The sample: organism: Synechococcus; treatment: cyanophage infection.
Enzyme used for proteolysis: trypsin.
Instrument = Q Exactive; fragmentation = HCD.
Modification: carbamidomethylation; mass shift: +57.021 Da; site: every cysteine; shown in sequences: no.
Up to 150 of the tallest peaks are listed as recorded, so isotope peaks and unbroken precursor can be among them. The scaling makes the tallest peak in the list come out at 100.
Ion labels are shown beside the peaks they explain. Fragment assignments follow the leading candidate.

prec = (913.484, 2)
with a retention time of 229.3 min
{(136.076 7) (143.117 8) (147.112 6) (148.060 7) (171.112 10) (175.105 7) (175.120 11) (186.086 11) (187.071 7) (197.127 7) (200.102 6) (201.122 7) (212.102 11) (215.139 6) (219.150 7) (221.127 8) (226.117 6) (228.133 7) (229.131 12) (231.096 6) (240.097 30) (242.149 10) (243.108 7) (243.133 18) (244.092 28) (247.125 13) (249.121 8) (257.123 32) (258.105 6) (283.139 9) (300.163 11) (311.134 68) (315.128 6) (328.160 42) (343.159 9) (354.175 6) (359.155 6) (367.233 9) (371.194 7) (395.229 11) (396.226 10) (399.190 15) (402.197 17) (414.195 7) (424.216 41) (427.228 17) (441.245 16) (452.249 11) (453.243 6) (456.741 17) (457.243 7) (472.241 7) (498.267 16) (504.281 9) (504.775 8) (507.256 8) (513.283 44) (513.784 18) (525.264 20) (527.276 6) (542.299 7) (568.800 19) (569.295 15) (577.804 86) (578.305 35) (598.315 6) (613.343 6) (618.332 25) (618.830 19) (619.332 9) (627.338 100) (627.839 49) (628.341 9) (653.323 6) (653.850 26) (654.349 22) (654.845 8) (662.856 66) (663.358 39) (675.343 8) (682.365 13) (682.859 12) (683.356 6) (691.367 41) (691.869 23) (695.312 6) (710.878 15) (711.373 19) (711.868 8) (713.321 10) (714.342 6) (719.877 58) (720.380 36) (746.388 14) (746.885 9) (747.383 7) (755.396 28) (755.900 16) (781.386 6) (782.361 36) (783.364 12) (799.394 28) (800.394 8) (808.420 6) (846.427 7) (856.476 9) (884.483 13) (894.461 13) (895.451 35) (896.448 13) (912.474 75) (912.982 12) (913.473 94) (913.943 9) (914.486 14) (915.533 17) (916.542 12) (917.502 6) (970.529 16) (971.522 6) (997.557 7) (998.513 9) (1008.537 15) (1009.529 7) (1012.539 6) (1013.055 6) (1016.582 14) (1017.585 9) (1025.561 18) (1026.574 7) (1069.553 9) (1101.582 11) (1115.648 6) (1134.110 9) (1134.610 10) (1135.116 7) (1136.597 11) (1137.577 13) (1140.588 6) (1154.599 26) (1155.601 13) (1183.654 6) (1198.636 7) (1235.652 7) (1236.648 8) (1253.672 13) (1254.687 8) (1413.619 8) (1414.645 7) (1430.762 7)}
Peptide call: unknown